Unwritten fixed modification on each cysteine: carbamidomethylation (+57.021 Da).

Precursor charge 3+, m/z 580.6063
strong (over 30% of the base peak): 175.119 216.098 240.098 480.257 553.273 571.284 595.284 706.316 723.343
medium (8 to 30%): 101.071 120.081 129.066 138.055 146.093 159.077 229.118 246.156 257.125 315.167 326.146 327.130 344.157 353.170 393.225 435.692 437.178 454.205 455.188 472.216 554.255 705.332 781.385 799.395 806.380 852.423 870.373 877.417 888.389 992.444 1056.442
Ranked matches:
1. QQSQVLDAM(ox)QDSFAR - very strong
Formula: C71H114N22O27S; Precursor error: +1.5 ppm; Intensity explained: 92%; Cleavages seen: 14 of 14; Measured neutral mass: 1738.797 Da; Order not fixed by the main ion series: none
Identified fragments: 101.071 [a1]; 120.081 [Imm-F]; 175.119 [y1]; 216.098 [internal QS]; 229.118 [internal LD]; 240.098 [b2-NH3]; 246.156 [y2]; 257.125 [b2]; 315.167 [internal SQV]; 326.146 [b3-H2O]; 327.130 [b3-NH3]; 344.157 [b3]; 353.170 [y6-H2O²⁺]; 393.225 [y3]; 435.692 [y7²⁺]; 454.205 [b4-H2O]; 455.188 [b4-NH3]; 472.216 [b4]; 480.257 [y4]; 553.273 [b5-H2O]; 554.255 [b5-NH3]; 571.284 [b5]; 595.284 [y5]; 705.332 [y6-H2O]; 706.316 [y6-NH3]; 723.343 [y6]; 781.385 [b7-H2O]; 799.395 [b7]; 806.380 [y14²⁺]; 852.423 [b8-H2O]; 870.373 [y7]; 877.417 [y8-CH4SO]; 992.444 [y9-CH4SO]; 1056.442 [y9]

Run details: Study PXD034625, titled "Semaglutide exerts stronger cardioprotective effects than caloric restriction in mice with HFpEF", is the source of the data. Biological source: Mus musculus. Sample conditions: material: blood plasma. Protease used: trypsin. Precursors were fragmented using HCD.